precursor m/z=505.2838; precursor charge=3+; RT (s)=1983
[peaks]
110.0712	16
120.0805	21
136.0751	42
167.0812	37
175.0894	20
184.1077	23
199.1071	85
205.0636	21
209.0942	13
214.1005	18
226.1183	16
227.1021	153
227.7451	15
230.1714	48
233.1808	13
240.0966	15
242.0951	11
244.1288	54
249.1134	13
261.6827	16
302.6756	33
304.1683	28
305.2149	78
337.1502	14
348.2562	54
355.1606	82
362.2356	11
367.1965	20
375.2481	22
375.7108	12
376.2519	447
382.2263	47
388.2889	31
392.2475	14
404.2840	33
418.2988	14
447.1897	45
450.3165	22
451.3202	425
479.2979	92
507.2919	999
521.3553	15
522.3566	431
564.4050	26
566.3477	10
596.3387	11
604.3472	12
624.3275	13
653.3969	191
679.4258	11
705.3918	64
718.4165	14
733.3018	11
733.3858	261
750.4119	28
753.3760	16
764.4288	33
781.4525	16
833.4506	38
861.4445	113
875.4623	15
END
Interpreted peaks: 451.3202 is y1 +K(+304.21), 522.3566 is y2 +A, 261.6827 is y2^2, 653.3969 is y3 +M, 781.4525 is y4 +Q, 304.1683 is y5^3 +E, 376.2519 is b1 +(+304.21)-A, 507.2919 is b2 +M, 604.3472 is b3 +P, 733.3858 is b4 +E, 861.4445 is b5 +Q, 764.4288 is y4-NH3, 348.2562 is a1, 479.2979 is a2, 705.3918 is a4, 833.4506 is a5, 199.1071 is int. PE-CO, 209.0942 is int. PE-H2O, 227.1021 is int. PE, 337.1502 is int. PEQ-H2O, 355.1606 is int. PEQ, 305.2149 is cleaved tag
Putative peptide: (+304.21)-AMPEQMAK(+304.21), 99%
PTMs: a TMTpro tag on the N-terminus and a TMTpro tag on K8 | Formula: C53[13C]14H114N12[15N]4O18S2 | Calculated mass: 1512.8290 Da | Explained intensity: 81% | Cleavages seen: 7 of 7 | Source protein: Ubinuclein-1 (UBN1, Q9NPG3)

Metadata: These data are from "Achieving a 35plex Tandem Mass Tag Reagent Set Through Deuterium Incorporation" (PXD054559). The sample was taken from Homo sapiens. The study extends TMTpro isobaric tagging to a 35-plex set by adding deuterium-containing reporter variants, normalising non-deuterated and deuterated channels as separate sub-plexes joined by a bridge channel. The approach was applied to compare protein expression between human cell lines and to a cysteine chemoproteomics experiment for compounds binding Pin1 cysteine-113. Experimental condition: material: cells. The protease used was trypsin. MS2 fragmentation method: HCD.